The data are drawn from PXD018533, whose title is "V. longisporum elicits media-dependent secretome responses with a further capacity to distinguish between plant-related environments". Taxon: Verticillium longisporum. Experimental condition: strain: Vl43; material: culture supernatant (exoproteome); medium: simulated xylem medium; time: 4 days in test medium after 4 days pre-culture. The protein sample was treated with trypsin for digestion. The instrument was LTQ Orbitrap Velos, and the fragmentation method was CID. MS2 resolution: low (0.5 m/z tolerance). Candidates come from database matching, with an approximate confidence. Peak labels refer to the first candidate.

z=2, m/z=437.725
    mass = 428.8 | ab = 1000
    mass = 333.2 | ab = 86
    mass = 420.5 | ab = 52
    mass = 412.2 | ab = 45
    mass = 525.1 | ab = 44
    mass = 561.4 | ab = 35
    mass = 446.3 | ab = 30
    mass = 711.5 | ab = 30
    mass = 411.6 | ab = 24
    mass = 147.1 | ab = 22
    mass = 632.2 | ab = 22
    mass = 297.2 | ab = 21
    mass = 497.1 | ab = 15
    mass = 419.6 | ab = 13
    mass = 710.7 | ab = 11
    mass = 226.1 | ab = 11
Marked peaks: y1 = 147.1; b2-NH3 = 226.1; b3-NH3 = 297.2; y2 = 333.2; b4-NH3 = 412.2; precursor-H2O^2+ = 428.8; y3 = 446.3; b5-NH3 = 525.1; y4 = 561.4; y5 = 632.2; b6-NH3 = 711.5
Best hit: QNADLWK
Conf.: 0.99
Modifications: none
Molecular formula: C39H59N11O12
Monoisotopic mass: 873.4345 Da
Explained intensity: 92%
Cleavages seen: 5 of 6
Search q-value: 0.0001
Precursor neutral mass: 873.435 Da
Order taken from the database: Q1-N2